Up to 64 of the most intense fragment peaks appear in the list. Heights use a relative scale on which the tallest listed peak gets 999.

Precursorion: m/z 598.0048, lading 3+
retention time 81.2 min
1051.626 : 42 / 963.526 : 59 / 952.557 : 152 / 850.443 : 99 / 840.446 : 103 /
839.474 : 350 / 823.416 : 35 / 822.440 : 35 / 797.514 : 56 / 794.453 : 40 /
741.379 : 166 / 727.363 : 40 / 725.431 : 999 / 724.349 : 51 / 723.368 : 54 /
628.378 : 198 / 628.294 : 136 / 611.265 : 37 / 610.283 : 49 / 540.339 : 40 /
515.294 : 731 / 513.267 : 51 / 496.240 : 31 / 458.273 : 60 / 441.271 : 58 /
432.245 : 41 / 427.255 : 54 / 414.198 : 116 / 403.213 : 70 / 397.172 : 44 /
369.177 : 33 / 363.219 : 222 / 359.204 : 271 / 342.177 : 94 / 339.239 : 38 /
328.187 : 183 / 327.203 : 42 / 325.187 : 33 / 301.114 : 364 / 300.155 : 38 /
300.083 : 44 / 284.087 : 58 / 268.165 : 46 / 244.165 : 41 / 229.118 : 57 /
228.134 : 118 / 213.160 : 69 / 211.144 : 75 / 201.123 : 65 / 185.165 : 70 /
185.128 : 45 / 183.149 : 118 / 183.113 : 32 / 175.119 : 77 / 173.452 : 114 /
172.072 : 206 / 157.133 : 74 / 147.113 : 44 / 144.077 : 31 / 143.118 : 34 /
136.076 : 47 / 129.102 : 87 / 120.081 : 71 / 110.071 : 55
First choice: NGEIVDIVLNPLGVPSR - 99%
Elemental formula: C79H134N22O25 | Error: +2.0 ppm | Cleavages seen: 14 of 16 | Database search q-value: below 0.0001 | Protein match: DNA-directed RNA polymerase subunit beta (rpoB, A0AA86AJL6) | Position in protein: 1121-1137 | Order not fixed by the main ion series: N1-G2, P15-S16
Ion assignments:
| m/z | ion |
|---|---|
| 175.119 | y1 +R |
| 359.204 | y3 +PS |
| 458.273 | y4 +V |
| 515.294 | y5 +G |
| 628.378 | y6 +L |
| 725.431 | y7 +P |
| 363.219 | y7++ |
| 839.474 | y8 +N |
| 952.557 | y9 +L |
| 1051.626 | y10 +V |
| 172.072 | b2 +NG |
| 301.114 | b3 +E |
| 414.198 | b4 +I |
| 513.267 | b5 +V |
| 628.294 | b6 +D |
| 741.379 | b7 +I |
| 840.446 | b8 +V |
| 342.177 | y3-NH3 |
| 284.087 | b3-NH3 |
| 397.172 | b4-NH3 |
| 496.240 | b5-NH3 |
| 610.283 | b6-H2O |
| 611.265 | b6-NH3 |
| 723.368 | b7-H2O |
| 724.349 | b7-NH3 |
| 822.440 | b8-H2O |
| 823.416 | b8-NH3 |
| 144.077 | a2 |
| 183.149 | int PL-CO |
| 185.165 | int IV-CO |
| 201.123 | int DI-CO |
| 211.144 | int PL |
| 213.160 | int IV |
| 228.134 | int LN |
| 229.118 | int DI |
| 268.165 | int PLG |
| 300.155 | int GEI |
| 325.187 | int LNP |
| 327.203 | int VLN |
| 328.187 | int IVD |
| 427.255 | int VDIV |
| 441.271 | int IVDI |

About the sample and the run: Organisms in this study: Sulfurospirillum multivorans and Sulfurospirillum cavolei NBRC 109482. Sample details: material: cells; extract: crude extract, short SDS gel cleanup. Proteolysis was carried out with trypsin. Precursors were fragmented using HCD; instrument: Orbitrap Fusion.